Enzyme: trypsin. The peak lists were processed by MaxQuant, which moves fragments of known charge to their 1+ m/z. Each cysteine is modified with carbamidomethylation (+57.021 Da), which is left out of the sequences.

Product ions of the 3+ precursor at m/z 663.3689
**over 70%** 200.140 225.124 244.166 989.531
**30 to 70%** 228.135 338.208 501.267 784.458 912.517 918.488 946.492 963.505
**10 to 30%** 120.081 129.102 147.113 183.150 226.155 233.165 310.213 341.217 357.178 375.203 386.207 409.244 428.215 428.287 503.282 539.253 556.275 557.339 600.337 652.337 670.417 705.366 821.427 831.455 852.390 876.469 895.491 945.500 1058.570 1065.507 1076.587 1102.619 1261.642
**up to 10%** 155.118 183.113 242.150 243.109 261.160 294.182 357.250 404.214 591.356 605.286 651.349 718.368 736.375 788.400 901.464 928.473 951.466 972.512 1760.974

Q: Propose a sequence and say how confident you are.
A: NLIIHNNGSIQNIEAIPK [0.99]

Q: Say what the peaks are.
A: {"147.113": "y1", "244.166": "y2", "357.250": "y3", "428.287": "y4", "670.417": "y6", "784.458": "y7", "912.517": "y8", "1760.974": "y16", "228.135": "b2", "341.217": "b3", "876.469": "b8", "963.505": "b9", "1076.587": "b10", "129.102": "y1-H2O", "226.155": "y2-H2O", "895.491": "y8-NH3", "945.500": "b9-H2O", "1058.570": "b10-H2O", "200.140": "a2", "242.150": "int IQ", "243.109": "int QN", "357.178": "int NIE", "386.207": "int GSIQ", "428.215": "int NIEA"}

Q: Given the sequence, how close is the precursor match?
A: The theoretical m/z is 663.3690, which gives an error of -0.1 ppm.

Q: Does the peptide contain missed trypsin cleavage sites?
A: None.

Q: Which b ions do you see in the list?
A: b2, b3, b8, b9 and b10.

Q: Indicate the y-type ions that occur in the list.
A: y1, y2, y3, y4, y6, y7, y8 and y16.